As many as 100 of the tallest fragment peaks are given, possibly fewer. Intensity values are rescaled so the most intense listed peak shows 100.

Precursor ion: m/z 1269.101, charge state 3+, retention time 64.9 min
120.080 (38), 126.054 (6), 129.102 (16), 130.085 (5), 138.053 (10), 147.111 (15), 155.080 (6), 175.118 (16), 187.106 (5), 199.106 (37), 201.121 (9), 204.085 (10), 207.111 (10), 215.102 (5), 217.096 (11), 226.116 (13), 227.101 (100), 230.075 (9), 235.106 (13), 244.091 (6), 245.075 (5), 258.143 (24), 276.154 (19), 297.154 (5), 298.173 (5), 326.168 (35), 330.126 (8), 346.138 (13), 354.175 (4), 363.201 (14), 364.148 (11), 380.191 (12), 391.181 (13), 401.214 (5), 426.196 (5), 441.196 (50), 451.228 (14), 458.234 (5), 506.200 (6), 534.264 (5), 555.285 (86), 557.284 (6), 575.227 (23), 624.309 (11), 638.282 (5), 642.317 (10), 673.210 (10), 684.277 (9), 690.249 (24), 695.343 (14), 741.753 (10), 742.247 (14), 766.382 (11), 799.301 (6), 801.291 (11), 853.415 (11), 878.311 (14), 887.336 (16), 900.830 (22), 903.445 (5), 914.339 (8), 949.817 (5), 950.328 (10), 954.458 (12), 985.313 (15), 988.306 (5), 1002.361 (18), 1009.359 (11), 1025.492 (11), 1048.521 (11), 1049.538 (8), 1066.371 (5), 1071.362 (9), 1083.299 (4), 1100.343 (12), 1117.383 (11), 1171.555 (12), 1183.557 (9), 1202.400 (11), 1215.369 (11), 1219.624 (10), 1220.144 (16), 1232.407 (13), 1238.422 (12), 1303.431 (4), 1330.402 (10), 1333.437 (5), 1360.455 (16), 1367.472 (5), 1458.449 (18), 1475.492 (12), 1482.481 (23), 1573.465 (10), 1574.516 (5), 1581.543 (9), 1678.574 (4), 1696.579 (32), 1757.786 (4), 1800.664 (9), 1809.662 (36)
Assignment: FSEMMDHMGGDEDVDLPEVDGADDDS(ph)QDS(ph)DDEK
Estimated probability: 0.99
Elemental formula: C144H215N37O74P2S3
Share of listed intensity explained: 45%
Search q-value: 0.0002
Protein match: Prostaglandin E synthase 3 (Ptges3, Q9R0Q7)
Residues: 123-155
Organism: Mus musculus
Neutral mass: 3804.281 Da
Residues whose order the peaks leave open: F1-S2, M4-H7, G10-D11, P17-D25, S26-D28
Labelled peaks: 120.080 -> imm(F); 129.102 -> y1-H2O; 130.085 -> y1-NH3; 147.111 -> y1; 207.111 -> a2; 217.096 -> b2-H2O; 230.075 -> internal GGD; 235.106 -> b2; 244.091 -> internal DGA; 258.143 -> y2-H2O; 276.154 -> y2; 326.168 -> internal DLP; 330.126 -> internal DVD; 346.138 -> b3-H2O; 364.148 -> b3; 391.181 -> y3; 441.196 -> internal PEVD; 506.200 -> y4; 575.227 -> y5-H3PO4; 673.210 -> y5; 690.249 -> y6-H3PO4; 741.753 -> b13²⁺; 878.311 -> b7; 949.817 -> y17-H3PO4²⁺; 985.313 -> y8-H3PO4; 1009.359 -> b8; 1066.371 -> b9; 1083.299 -> y8; 1100.343 -> y9-H3PO4; 1215.369 -> y10-H3PO4; 1238.422 -> b11; 1330.402 -> y11-H3PO4; 1333.437 -> y23-NH3²⁺; 1367.472 -> b12; 1458.449 -> y13-H3PO4; 1482.481 -> b13; 1573.465 -> y14-H3PO4; 1581.543 -> b14; 1678.574 -> b15-H2O; 1696.579 -> b15; 1809.662 -> b16

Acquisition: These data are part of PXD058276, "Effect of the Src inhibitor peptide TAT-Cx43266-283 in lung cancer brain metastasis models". The biological source of the sample is Mus musculus. The sample: extract: phosphopeptides (titanium dioxide enrichment). The digesting enzyme was trypsin. Tandem mass spectra were obtained on Q Exactive.